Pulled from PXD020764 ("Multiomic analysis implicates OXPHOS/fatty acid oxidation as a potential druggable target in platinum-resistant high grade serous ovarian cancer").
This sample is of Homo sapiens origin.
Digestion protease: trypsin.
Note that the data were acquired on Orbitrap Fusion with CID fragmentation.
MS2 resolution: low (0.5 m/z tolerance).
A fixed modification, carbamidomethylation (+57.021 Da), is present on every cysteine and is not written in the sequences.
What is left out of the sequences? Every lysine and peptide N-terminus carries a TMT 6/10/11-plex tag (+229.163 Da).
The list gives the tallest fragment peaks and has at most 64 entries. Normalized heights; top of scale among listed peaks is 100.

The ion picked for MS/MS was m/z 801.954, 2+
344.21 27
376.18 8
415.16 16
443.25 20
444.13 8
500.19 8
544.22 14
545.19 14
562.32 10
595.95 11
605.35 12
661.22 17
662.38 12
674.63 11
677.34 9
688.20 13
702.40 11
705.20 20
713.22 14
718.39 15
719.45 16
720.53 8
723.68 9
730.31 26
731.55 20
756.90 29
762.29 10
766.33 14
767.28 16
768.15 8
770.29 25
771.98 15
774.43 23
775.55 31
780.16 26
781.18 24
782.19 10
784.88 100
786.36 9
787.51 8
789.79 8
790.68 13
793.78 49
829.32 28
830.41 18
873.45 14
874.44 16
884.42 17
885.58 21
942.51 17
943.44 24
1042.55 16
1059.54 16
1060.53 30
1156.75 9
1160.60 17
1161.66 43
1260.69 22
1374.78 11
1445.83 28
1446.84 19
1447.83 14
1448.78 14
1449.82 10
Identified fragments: y4 562.32; y5 +V 661.22; y6 +I 774.43; y7 +V 873.45; y8 +W 1059.54; y9 +T 1160.60; b1 +N 344.21; b2 +V 443.25; b4 +TW 730.31; b5 +V 829.32; b6 +I 942.51; y8-NH3 1042.55; a2 415.16; a4 702.40; b3 or y4-H2O 544.22; precursor-NH3²⁺ 793.78; b2 iso1 444.13; b5 iso1 830.41
Top candidate: NVTWVIVNLCR, firm, 99%
Theoretical neutral mass: 1601.8915 Da
Matched intensity: 30%
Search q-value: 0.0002
Organism: Homo sapiens
Measured neutral mass: 1601.893 Da
Residues the ladder does not order: N8-R11